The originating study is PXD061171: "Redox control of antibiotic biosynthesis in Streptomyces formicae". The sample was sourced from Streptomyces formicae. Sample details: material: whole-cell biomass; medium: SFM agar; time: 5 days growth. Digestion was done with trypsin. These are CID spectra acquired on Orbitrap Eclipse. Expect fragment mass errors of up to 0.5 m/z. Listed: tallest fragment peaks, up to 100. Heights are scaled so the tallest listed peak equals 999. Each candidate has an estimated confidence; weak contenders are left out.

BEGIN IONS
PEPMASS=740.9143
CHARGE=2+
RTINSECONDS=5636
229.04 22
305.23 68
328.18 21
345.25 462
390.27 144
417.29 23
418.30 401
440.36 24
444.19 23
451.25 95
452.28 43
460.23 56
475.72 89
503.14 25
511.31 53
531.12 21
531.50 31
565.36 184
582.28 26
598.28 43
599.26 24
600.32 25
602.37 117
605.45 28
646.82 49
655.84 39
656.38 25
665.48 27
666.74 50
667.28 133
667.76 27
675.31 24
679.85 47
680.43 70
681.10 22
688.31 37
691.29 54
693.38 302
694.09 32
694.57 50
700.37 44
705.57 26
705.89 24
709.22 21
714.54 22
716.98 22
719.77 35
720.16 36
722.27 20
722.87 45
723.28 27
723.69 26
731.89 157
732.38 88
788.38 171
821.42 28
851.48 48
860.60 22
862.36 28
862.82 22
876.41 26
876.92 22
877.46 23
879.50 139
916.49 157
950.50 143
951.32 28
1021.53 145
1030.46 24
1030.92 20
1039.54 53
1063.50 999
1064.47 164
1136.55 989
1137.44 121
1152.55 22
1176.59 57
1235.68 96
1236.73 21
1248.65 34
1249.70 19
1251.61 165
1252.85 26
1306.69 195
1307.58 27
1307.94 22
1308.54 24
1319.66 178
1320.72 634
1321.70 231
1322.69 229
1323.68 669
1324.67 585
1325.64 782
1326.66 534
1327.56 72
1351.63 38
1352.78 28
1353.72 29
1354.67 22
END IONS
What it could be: {"[TMTpro]-IFQWAADVAR": "high, 99%"}
PTMs: a TMTpro tag on the N-terminus; Elemental formula: C63[13C]7H106N16[15N]2O17; Mass error: -1.2 ppm; Explained intensity: 46%; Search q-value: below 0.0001; Species: Streptomyces formicae; Observed mass: 1479.814 Da
Peak assignments: y3+ (345.25), y4+ (460.23), y6+ (602.37), y7+ (788.38), y8+ (916.49), y9+ (1063.50), b1+ (418.30), b2+ (565.36), b3+ (693.38), b4+ (879.50), b5+ (950.50), b6+ (1021.53), b7+ (1136.55), b8+ (1235.68), b9+ (1306.69), y3-NH3+ (328.18), b3-H2O+ (675.31), b4-NH3+ (862.36), a1+ (390.27), a3+ (665.48), a4+ (851.48), precursor-H2O++ (731.89), b5+ 13C (951.32), y9+ 13C (1064.47), b7+ 13C (1137.44), b8+ 13C (1236.73), b9+ 13C (1307.58)